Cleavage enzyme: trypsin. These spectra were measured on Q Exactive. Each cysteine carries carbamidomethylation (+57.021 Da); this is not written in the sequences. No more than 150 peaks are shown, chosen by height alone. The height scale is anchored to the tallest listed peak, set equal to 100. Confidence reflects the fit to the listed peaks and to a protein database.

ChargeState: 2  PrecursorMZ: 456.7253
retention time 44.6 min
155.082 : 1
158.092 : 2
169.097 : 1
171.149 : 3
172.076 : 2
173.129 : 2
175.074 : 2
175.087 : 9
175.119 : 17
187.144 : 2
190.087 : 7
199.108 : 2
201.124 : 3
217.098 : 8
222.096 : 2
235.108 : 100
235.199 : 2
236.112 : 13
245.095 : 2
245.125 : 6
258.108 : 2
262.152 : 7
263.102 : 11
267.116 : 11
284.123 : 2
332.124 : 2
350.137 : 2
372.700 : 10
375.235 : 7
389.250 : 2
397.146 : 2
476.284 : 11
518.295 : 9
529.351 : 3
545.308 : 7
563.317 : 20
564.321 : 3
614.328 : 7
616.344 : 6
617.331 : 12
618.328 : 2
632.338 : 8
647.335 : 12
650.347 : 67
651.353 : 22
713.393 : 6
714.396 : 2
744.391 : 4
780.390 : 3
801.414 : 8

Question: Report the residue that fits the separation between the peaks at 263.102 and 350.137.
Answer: The two peaks differ by 87.035; this matches serine (S), residue mass 87.032.

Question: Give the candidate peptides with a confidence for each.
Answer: DFSSTISR
Conf.: very high

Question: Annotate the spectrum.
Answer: y1-NH3 = 158.092; int(IS-CO) = 173.129; int(SS) = 175.074; y1 = 175.119; int(IS) = 201.124; a2 = 235.108; a2 iso1 = 236.112; b2-H2O = 245.095; y2-NH3 = 245.125; y2 = 262.152; b2 = 263.102; b3-H2O = 332.124; b3 = 350.137; y3 = 375.235; y4 = 476.284; y5-H2O = 545.308; y5 = 563.317; y5 iso1 = 564.321; y6-H2O = 632.338; y6 = 650.347; y6 iso1 = 651.353; y7-NH3 = 780.390

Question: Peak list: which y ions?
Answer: y1, y2, y3, y4, y5 and y6.